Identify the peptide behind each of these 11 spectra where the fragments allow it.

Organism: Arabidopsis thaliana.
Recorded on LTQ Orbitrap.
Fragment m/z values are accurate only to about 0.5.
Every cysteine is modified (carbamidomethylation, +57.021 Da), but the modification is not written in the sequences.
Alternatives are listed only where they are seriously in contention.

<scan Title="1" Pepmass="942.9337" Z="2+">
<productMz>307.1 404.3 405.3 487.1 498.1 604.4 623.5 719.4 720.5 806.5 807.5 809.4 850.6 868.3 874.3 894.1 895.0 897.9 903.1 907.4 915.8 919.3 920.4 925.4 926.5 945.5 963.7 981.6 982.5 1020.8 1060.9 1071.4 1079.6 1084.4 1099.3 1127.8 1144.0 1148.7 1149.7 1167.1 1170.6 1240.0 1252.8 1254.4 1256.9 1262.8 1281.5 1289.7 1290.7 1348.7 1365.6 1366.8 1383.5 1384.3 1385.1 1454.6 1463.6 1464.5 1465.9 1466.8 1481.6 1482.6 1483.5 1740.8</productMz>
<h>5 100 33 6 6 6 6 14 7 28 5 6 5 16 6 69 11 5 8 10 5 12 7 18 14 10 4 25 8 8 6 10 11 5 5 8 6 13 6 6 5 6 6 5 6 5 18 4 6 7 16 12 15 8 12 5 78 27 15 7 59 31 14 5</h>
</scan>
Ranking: none found

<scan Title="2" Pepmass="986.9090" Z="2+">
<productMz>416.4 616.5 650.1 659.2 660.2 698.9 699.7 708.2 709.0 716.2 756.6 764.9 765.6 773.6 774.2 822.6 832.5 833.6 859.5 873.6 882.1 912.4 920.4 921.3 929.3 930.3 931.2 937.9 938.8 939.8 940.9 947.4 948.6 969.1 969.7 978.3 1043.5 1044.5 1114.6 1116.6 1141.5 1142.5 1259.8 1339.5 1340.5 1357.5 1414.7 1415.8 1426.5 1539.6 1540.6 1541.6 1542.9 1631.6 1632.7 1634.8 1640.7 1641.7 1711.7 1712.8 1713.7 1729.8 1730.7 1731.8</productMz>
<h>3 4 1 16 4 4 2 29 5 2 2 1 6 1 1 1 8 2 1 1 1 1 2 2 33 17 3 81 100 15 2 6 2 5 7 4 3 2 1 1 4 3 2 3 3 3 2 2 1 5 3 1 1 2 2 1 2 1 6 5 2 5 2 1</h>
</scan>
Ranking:
1. (+42.01)-ASENN(+0.98)GSRS(+79.97)DSESITAPK: 80%
2. (+42.01)-ASEN(+0.98)NGSRS(+79.97)DSESITAPK: 15%
Same sequence; the site is what is uncertain.
Peak labels for the leading candidate: y4 416.4, y6 616.5, y13-H3PO4++ 659.2, y13-H2O++ 698.9, y13++ 708.2, y14++ 765.6, y8 832.5, y8 isotope 833.6, prec-H3PO4++ 937.9, y9 947.4, b10-H3PO4 1043.5, b10-H3PO4 isotope 1044.5, b10 1141.5, b10 isotope 1142.5, b12-H2O 1339.5, b12-NH3 1340.5, b12 1357.5, b14-H2O 1539.6, b16-H3PO4 1631.6, b16-H3PO4 isotope 1632.7, b16-H2O 1711.7, b16 1729.8, b16 isotope 1730.7

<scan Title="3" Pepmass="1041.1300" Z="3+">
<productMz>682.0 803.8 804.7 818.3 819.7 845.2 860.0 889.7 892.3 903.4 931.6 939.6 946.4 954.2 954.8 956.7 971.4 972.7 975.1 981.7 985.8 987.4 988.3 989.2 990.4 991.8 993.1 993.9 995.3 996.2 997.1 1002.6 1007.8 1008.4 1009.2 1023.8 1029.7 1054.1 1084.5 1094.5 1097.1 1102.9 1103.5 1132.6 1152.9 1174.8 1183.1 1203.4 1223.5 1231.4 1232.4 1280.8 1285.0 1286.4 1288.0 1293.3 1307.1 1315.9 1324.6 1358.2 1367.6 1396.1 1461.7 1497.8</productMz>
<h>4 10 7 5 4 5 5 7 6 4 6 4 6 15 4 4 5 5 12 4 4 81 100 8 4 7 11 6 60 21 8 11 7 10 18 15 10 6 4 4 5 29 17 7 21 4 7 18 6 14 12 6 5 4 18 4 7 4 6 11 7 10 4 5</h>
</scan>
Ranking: unidentified

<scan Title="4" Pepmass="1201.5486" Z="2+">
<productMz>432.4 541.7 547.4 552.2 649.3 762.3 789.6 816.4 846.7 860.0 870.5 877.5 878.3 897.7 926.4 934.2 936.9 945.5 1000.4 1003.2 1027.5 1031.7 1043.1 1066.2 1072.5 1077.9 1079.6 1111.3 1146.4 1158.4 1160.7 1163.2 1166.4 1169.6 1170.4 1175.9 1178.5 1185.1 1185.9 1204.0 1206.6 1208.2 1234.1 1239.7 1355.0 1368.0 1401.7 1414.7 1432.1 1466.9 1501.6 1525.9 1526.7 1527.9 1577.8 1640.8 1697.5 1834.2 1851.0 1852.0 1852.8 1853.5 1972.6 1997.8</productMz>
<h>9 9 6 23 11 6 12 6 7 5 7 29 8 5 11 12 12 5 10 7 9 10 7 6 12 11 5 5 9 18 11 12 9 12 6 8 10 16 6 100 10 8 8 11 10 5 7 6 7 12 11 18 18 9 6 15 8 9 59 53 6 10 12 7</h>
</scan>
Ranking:
1. GLM(+15.99)SFPLDGNN(+0.98)STDFIEDWVK: 85%
2. GLM(+15.99)SFPLDGN(+0.98)NSTDFIEDWVK: 10%
Same sequence; the site is what is uncertain.
Peak labels for the leading candidate: y3 432.4, y4 547.4, b5 552.2, b6 649.3, b7 762.3, y6 789.6, b8 877.5, y16++ 926.4, b10-NH3 1031.7, y18++ 1043.1, y10 1239.7, b14 1466.9, y13 1525.9, y13 isotope 1526.7, y14 1640.8, y16 1851.0, y16 isotope 1852.0

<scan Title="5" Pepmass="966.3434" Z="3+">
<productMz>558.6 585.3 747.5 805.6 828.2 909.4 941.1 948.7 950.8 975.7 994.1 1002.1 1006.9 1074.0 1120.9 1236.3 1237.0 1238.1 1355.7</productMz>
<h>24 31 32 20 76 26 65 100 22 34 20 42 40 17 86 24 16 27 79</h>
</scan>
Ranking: unknown

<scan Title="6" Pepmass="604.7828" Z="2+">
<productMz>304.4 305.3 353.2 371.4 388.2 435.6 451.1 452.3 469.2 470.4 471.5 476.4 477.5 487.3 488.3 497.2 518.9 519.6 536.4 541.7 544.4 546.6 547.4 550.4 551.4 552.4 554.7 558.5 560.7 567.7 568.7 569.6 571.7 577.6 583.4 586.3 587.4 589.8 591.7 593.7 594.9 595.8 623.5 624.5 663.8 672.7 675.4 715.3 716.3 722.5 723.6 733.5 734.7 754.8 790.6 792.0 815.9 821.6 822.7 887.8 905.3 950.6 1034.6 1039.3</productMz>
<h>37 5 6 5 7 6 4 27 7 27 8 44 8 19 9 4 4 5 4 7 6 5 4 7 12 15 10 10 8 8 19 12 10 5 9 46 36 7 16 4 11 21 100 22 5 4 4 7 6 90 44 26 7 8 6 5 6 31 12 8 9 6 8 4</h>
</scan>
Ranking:
1. N(+0.98)GSQVVFGDER: 80%
2. NGSQ(+0.98)VVFGDER: 20%
Same sequence; the site is what is uncertain.
Peak labels for the leading candidate: y2 304.4, b4-NH3 371.4, b4 388.2, b5-NH3 470.4, b5-NH3 isotope 471.5, y4 476.4, y4 isotope 477.5, b5 487.3, b5 isotope 488.3, y9++ 518.9, b6 586.3, prec-H2O++ 595.8, y5 623.5, y5 isotope 624.5, y6 722.5, y6 isotope 723.6, b7 733.5, b7 isotope 734.7, b8 790.6, y7 821.6, y7 isotope 822.7, b10 1034.6

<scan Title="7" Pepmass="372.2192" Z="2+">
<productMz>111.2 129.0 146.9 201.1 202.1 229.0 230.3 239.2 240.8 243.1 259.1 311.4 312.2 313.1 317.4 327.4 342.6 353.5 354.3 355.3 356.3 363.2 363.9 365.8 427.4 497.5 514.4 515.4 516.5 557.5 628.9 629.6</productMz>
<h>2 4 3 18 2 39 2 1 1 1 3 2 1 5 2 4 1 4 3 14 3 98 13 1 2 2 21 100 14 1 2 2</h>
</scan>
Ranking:
1. N(+0.98)LSAPIK: 35%
Peak labels: y1-H2O 129.0, y1 146.9, a2 201.1, b2 229.0, prec-H2O++ 363.2, y5 515.4, y5 isotope 516.5

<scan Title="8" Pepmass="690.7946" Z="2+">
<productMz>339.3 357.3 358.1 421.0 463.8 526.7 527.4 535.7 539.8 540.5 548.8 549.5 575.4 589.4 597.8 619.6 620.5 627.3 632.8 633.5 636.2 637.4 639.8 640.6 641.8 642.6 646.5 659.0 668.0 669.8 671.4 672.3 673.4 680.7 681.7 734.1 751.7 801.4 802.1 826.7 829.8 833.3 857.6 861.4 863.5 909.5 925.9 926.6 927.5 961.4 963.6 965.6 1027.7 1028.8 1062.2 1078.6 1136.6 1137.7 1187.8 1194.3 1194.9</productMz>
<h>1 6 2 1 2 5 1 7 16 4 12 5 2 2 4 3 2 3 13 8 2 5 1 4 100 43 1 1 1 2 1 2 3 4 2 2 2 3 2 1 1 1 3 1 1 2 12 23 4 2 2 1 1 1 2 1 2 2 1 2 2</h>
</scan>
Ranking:
1. SVS(+79.97)TPFM(+15.99)N(+0.98)TTAK: 85%
2. SVST(+79.97)PFM(+15.99)N(+0.98)TTAK: 15%
Same sequence; the site is what is uncertain.
Peak labels for the leading candidate: b4-H3PO4 357.3, b4-H3PO4 isotope 358.1, y8++ 463.8, y10-H3PO4++ 548.8, prec-H3PO4++ 641.8, b8-H3PO4 863.5, y8 926.6, y8 isotope 927.5, b8 961.4, b11-H3PO4 1136.6, b11-H3PO4 isotope 1137.7

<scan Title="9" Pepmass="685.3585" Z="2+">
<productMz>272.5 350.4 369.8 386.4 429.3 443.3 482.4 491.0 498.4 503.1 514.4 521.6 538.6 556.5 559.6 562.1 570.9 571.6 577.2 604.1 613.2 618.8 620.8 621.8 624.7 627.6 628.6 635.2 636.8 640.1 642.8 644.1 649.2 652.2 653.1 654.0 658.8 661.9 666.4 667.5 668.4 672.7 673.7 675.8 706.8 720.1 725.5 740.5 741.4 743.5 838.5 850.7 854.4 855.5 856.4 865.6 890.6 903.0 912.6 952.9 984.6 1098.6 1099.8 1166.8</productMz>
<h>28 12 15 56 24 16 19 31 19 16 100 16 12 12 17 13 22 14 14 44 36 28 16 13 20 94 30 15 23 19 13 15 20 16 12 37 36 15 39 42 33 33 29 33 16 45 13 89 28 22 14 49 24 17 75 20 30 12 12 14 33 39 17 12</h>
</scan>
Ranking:
1. N(+0.98)GTDQILLQNPR: 90%
2. NGTDQ(+0.98)ILLQNPR: 10%
Same sequence; the site is what is uncertain.
Peak labels for the leading candidate: y2 272.5, y3 386.4, y4 514.4, y5 627.6, y5 isotope 628.6, b7-H2O 725.5, y6 740.5, y6 isotope 741.4, b7 743.5, b8-H2O 838.5, b8 856.4, b9 984.6, b10 1098.6

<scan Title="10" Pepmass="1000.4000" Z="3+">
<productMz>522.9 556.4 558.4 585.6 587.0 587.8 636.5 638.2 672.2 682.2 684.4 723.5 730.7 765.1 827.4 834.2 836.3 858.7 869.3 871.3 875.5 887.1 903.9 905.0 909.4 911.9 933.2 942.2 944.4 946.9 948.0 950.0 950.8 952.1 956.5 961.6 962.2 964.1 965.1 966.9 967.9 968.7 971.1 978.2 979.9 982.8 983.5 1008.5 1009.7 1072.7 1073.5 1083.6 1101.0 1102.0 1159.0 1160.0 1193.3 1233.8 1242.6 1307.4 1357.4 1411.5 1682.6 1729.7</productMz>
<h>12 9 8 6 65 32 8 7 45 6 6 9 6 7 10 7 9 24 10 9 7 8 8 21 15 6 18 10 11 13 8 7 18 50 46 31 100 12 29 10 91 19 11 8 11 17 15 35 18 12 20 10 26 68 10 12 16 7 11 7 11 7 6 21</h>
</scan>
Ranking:
1. ASENNS(+79.97)DGEGGGEWADAVGADESGNN(+0.98)RPR: 45%
2. ASENNS(+79.97)DGEGGGEWADAVGADESGN(+0.98)NRPR: 45%
Same sequence; the site is what is uncertain.
Peak labels for the leading candidate: y25-H3PO4+++ 834.2, y16++ 858.7, y26+++ or b18-H2O++ 905.0, prec-H3PO4+++ 967.9, b20++ 978.2, y19++ 979.9, y20++ 1008.5, y22++ 1102.0, y23++ 1159.0, y24++ 1242.6, y26-H3PO4++ 1307.4

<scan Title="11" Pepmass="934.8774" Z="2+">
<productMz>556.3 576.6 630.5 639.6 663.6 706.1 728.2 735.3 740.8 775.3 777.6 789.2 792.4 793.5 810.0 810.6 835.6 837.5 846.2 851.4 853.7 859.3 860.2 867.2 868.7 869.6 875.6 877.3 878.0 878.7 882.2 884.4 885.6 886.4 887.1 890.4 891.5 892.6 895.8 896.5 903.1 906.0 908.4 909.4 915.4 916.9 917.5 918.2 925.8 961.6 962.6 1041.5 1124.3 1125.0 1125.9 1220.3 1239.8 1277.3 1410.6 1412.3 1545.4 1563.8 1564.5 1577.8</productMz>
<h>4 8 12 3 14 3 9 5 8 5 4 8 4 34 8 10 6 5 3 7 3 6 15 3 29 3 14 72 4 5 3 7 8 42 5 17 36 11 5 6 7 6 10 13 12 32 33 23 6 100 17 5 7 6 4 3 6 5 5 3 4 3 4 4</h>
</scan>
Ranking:
1. QYS(+79.97)N(+0.98)GNYPSNSSSLNR: 50%
2. QYS(+79.97)NGN(+0.98)YPSNSSSLNR: 35%
Same sequence; the site is what is uncertain.
Peak labels for the leading candidate: b4-H2O 556.3, y6 663.6, y13++ 706.1, b6-NH3 728.2, y14-H3PO4++ 740.8, y7 777.6, y14++ 789.2, b7-H3PO4 810.6, prec-H3PO4++ 886.4, b7-H2O 890.4, b7-NH3 891.5, b7-NH3 isotope 892.6, b7 908.4, y9 961.6, y9 isotope 962.6, y13 1410.6, b14-NH3 1563.8, y14 1577.8